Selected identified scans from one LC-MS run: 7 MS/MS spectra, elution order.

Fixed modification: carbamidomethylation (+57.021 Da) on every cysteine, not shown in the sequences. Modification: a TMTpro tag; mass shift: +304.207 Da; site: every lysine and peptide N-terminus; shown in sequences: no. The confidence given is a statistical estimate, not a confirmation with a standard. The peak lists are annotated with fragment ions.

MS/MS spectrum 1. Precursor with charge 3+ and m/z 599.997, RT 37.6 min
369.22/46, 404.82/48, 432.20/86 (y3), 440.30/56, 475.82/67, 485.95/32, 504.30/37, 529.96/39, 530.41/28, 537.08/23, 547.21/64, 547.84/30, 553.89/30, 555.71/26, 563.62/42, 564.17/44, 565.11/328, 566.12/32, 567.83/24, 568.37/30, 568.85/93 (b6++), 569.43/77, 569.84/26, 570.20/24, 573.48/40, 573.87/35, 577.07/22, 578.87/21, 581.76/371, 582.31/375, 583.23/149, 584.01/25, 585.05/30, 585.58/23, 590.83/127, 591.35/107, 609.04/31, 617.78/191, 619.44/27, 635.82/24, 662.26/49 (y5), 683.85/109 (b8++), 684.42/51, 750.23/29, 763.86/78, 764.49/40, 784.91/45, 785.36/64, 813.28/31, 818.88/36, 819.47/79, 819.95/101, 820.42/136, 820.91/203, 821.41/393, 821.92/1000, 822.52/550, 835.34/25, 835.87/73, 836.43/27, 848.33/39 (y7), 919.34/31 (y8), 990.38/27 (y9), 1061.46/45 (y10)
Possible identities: {"KAAAGETECPR": "very likely"}
Calculated mass: 1796.9700 Da
Intensity explained: 8%
Bonds covered: 6 of 10

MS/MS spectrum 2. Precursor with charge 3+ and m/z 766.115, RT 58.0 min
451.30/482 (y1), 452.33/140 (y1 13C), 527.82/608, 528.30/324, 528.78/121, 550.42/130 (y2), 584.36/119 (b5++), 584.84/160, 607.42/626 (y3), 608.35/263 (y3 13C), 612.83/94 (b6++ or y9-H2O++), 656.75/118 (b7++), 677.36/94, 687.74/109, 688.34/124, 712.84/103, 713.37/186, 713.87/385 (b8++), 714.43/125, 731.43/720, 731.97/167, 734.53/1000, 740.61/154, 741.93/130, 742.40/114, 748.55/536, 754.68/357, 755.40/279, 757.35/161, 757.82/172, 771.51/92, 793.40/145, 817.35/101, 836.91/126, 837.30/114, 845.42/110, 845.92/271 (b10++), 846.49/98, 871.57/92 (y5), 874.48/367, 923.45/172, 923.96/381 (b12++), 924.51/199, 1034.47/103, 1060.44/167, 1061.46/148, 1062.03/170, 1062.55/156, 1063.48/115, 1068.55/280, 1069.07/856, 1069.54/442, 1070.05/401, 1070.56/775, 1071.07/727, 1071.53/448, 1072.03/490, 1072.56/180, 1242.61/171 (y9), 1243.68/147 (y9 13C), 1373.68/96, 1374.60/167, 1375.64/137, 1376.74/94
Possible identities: {"KTTDLGSNTYGVK": "near certain"}
Calculated mass: 2295.3256 Da
Intensity explained: 21%
Bonds covered: 7 of 12

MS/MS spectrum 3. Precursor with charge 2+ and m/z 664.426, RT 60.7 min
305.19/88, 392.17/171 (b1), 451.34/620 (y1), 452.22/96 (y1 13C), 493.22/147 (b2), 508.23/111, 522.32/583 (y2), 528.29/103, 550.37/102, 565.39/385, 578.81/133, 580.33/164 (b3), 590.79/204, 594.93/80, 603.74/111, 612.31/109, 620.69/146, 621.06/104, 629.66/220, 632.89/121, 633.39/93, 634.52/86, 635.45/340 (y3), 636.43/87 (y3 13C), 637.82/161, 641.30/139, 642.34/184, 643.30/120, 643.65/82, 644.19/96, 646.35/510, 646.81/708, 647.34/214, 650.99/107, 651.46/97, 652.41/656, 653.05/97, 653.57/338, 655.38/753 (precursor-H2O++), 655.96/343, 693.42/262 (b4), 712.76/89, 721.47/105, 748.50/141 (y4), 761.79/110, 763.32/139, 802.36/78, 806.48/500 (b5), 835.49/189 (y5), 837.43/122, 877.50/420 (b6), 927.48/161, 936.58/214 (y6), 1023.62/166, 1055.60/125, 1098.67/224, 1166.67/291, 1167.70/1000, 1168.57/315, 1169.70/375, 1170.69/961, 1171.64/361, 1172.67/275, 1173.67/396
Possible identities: {"STSLIAK": "near certain"}
Calculated mass: 1326.8368 Da
Intensity explained: 29%
Bonds covered: 6 of 6

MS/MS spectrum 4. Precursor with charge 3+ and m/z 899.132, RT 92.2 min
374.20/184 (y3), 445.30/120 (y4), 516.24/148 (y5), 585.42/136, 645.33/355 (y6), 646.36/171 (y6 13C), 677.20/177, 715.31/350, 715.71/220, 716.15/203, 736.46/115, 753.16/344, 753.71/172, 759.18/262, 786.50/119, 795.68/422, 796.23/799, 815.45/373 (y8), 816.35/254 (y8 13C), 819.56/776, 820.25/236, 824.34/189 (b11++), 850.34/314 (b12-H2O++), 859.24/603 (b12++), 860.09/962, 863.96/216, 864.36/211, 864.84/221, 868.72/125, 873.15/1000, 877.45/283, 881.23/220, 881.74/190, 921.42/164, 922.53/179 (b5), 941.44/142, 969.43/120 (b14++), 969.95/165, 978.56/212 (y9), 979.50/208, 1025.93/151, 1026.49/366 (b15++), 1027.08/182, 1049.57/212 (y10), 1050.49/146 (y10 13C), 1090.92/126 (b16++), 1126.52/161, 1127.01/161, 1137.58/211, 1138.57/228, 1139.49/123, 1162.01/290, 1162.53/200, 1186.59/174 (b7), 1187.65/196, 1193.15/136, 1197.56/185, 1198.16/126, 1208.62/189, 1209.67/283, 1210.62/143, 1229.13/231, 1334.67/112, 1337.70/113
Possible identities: {"NYLNITYFGQQAYGIEAAAQR": "very likely"}
Calculated mass: 2694.3727 Da
Intensity explained: 26%
Bonds covered: 10 of 20

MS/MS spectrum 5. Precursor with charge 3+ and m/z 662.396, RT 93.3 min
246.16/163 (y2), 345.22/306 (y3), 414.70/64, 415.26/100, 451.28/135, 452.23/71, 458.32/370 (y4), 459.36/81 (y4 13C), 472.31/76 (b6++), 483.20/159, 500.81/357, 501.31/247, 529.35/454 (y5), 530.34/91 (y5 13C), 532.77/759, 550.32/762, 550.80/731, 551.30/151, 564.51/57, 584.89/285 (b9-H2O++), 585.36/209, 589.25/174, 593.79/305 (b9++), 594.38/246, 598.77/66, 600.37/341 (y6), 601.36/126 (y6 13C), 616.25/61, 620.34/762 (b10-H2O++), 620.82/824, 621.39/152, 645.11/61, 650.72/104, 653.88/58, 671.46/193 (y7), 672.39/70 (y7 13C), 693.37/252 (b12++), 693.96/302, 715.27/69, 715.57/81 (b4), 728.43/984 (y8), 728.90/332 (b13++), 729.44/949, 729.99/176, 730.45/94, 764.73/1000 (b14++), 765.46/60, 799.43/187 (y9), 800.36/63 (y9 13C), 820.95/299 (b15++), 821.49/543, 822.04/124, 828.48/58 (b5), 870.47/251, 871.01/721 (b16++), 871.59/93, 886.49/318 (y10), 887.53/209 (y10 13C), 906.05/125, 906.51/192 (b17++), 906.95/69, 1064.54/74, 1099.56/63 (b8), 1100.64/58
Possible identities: {"TPVILDGVSAGAAALVAR": "near certain"}
Calculated mass: 1984.1642 Da
Intensity explained: 50%
Bonds covered: 13 of 17

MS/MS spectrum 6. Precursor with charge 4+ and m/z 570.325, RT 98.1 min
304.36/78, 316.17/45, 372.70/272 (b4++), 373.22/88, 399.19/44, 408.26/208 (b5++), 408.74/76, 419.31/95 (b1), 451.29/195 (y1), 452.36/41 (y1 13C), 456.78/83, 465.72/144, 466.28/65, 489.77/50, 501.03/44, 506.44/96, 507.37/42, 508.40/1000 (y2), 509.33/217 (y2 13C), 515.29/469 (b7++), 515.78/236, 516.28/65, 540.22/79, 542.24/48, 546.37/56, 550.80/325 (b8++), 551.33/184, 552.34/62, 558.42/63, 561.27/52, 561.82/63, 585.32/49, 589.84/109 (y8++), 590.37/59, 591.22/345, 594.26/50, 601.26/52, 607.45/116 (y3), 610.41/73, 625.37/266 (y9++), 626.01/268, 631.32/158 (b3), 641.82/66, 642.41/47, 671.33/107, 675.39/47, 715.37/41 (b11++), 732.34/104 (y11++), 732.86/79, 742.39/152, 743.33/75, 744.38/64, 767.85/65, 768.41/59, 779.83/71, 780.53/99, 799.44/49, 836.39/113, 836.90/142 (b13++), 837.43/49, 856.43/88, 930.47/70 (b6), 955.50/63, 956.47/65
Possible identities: {"NPDLADVASLEELVGK": "near certain"}
Calculated mass: 2277.2713 Da
Intensity explained: 49%
Bonds covered: 11 of 15

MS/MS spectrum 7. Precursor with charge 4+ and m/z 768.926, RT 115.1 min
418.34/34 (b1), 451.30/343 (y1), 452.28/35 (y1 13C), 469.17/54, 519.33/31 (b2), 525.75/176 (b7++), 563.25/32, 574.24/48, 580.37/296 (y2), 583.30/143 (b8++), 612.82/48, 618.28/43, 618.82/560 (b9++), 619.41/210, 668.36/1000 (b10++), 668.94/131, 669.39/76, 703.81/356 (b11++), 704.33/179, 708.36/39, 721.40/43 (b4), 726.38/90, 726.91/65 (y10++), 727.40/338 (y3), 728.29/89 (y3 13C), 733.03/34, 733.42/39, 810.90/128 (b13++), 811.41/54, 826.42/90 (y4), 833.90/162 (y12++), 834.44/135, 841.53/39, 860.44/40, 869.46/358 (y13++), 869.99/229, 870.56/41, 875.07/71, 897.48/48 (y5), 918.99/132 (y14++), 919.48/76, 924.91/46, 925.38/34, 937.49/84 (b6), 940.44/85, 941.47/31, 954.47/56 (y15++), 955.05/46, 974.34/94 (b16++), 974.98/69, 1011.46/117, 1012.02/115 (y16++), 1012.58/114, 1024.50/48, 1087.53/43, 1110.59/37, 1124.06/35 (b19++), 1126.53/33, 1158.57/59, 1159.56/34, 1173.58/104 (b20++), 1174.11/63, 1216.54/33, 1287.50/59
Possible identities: {"ITTTTDLDAVADVDIVVEAVFEK": "near certain"}
Calculated mass: 3071.6775 Da
Intensity explained: 65%
Bonds covered: 16 of 22

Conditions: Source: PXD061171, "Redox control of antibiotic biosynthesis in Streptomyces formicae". The sample material stems from Streptomyces formicae. The study examines how the formicamycin biosynthetic gene cluster in Streptomyces formicae is regulated by its pathway-specific regulators, including the redox-sensitive MarR-family repressor ForJ. Whole-cell proteomics compared wild type with a forJ deletion mutant grown on solid medium, using TMT16plex multiplexing with high-pH reversed-phase fractionation. Sample conditions: material: whole-cell biomass; medium: SFM agar; time: 5 days growth. The protease here was trypsin. Peptides were fragmented with CID and the spectra were recorded on Orbitrap Eclipse. Fragment masses are of low resolution, good to about 0.5 m/z.